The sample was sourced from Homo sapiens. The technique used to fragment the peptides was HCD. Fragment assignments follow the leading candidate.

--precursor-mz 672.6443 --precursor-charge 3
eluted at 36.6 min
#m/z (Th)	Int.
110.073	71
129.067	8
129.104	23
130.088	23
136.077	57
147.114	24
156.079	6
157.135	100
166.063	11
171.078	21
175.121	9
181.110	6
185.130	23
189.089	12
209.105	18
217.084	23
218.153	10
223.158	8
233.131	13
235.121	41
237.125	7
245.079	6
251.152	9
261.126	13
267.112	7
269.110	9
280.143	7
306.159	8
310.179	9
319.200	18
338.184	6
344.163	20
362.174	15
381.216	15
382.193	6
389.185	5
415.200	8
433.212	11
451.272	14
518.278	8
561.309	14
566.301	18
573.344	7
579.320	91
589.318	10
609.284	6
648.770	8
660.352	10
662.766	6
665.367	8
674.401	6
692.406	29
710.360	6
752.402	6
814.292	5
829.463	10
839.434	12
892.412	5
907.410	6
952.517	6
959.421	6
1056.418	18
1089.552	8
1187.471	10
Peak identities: y1+ 147.11, y2+ 218.15, y3+ 319.20, y5+ 579.32, y6+ 692.41, y7+ 829.46, y9+ 1089.55, b2+ 217.08, b7+ 814.29, b9+ 1056.42, b10+ 1187.47, b11++ 662.77, y1-H2O+ 129.10, y1-NH3+ 130.09, y5-H2O+ 561.31, y6-H2O+ 674.40, a2+ 189.09, internal HL-CO 223.16, internal PY-CO 233.13, internal DE 245.08, internal HL 251.15, internal PY 261.13, internal EH 267.11, internal MH 269.11, internal HSI 338.18, internal PYT-H2O 344.16, internal PYT 362.17, internal MHL 382.19, internal PYTA 433.21, immonium H 110.07, immonium Y 136.08
Top candidate: TDEDEHSIEMHLPYTAK
Probability correct: 99%
Theoretical neutral mass: 2014.8942 Da
Mass error: +8.3 ppm
Organism: Homo sapiens
Observed mass: 2014.911 Da
Stretches of unproven order: T1-D2, E3-S7, P13-Y14